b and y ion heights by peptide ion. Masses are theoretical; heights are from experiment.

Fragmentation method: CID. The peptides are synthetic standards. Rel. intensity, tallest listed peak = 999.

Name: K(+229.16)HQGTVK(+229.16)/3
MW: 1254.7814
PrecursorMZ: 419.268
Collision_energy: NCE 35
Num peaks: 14
238.18 12 y2 2+
248.17 681 b2 2+
312.19 35 b3 2+
340.71 176 b4 2+
376.28 529 y1
381.24 364 y5 2+
391.23 129 b5 2+
440.76 94 b6 2+
449.77 59 y6 2+
475.34 259 y2
495.32 999 b2
576.39 153 y3
633.41 494 y4
761.47 35 y5

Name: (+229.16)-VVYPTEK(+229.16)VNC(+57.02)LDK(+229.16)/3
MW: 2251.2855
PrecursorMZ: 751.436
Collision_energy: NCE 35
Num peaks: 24
329.24 240 b1
376.28 529 y1
428.31 270 b2
489.27 20 y6 2+
491.30 70 y2
591.37 300 b3
604.39 70 y3
638.39 170 b7 2+
667.90 260 y7 2+
688.42 240 b4
732.42 40 y8 2+
764.42 60 y4
782.94 50 y9 2+
789.47 10 b5
824.96 110 b10 2+
831.47 699 y10 2+
878.46 140 y5
881.50 70 b11 2+
913.00 509 y11 2+
918.51 80 b6
939.02 999 b12 2+
962.53 799 y12 2+
977.53 50 y6
1661.93 10 y10

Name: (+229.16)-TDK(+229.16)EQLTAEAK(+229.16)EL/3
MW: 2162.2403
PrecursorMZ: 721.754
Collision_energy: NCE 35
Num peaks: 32
331.22 43 b1
402.26 76 b3 2+
445.26 22 y6 2+
446.24 402 b2
466.78 326 b4 2+
530.81 608 b5 2+
587.35 554 b6 2+
616.36 76 y9 2+
618.40 206 y3
637.87 380 b7 2+
673.39 326 b8 2+
689.44 510 y4
737.91 543 b9 2+
773.43 228 b10 2+
803.50 22 b3
818.48 358 y5
859.51 999 y11 2+
889.52 434 y6
917.02 174 y12 2+
932.55 33 b4
952.06 11 b11 2+
990.57 456 y7
1016.58 33 b12 2+
1060.60 43 b5
1103.65 152 y8
1173.69 54 b6
1231.71 87 y9
1274.74 11 b7
1345.77 11 b8
1360.75 22 y10
1474.82 22 b9
1545.85 22 b10

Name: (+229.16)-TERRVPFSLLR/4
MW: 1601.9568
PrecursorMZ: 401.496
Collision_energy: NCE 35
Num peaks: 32
175.12 350 y1
201.15 41 y3 2+
258.16 216 b4 3+
288.20 381 y2
291.18 21 b5 3+
308.68 51 b3 2+
318.20 41 y5 2+
323.53 62 b6 3+
329.87 21 y8 3+
331.22 31 b1
366.72 155 y6 2+
372.56 165 b7 3+
381.91 999 y9 3+
386.73 258 b4 2+
416.26 10 y7 2+
424.92 31 y10 3+
436.27 10 b5 2+
439.26 340 b9 3+
460.26 206 b2
476.96 268 b10 3+
484.80 51 b6 2+
488.32 690 y4
494.31 93 y8 2+
558.33 31 b7 2+
572.36 21 y9 2+
601.85 72 b8 2+
635.39 93 y5
636.88 41 y10 2+
658.39 247 b9 2+
714.93 21 b10 2+
732.44 103 y6
831.51 21 y7

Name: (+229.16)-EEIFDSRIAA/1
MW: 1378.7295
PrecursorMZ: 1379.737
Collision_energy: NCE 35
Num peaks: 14
430.28 20 y4
488.26 70 b2
517.31 999 y5
601.34 90 b3
632.34 30 y6
748.41 90 b4
779.40 20 y7
863.43 430 b5
892.49 270 y8
950.47 70 b6
1021.53 380 y9
1106.57 260 b7
1219.65 70 b8
1290.69 210 b9

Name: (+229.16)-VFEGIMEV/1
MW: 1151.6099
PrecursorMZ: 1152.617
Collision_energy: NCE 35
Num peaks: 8
329.24 30 b1
476.31 110 b2
605.35 300 b3
662.37 390 b4
775.46 689 b5
824.39 40 y7
906.50 549 b6
1035.54 999 b7